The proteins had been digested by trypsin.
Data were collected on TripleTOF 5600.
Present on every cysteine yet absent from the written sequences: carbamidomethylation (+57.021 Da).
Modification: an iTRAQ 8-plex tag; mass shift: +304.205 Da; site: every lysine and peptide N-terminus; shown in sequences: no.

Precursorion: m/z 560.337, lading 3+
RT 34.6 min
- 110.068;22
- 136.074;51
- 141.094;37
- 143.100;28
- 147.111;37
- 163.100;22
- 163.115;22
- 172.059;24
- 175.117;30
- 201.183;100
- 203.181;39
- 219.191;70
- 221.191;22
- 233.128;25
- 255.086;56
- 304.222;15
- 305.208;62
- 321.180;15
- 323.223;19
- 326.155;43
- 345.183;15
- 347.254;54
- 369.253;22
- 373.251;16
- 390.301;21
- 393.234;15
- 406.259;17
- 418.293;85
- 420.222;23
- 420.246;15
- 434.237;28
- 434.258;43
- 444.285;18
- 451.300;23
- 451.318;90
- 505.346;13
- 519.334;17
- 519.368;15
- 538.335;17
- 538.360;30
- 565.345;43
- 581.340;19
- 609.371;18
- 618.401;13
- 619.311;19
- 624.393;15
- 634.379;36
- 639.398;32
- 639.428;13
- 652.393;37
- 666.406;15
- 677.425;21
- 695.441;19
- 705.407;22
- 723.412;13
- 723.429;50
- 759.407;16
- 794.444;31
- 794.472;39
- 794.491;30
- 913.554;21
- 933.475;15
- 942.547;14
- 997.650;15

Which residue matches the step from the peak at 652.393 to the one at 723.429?
For a gap of 71.036, the match is alanine (A), with residue mass 71.037.

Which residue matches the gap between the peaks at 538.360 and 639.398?
Between the peaks lies a gap of 101.038, matching threonine (T), for which the residue mass is 101.048.

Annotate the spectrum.
451.318 -> y1, 538.360 -> y2, 639.398 -> y3, 418.293 -> b1, 652.393 -> b3, 723.429 -> b4, 794.472 -> b5, 434.258 -> y5-18^2, 634.379 -> b3-18, 390.301 -> a1, 624.393 -> a3, 695.441 -> a4

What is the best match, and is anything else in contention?
  IFSAAFVTSK	99%

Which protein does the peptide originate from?
PsbP C-terminal domain-containing protein (Ahy_B05g074666, A0A444YZG5), residues 427 to 436; it is shared, with other genes numbering 3.

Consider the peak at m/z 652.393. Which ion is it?
The ion b3 accounts for m/z 652.393: the first 3 residues (IFS), charge 1+.

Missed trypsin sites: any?
Zero missed sites.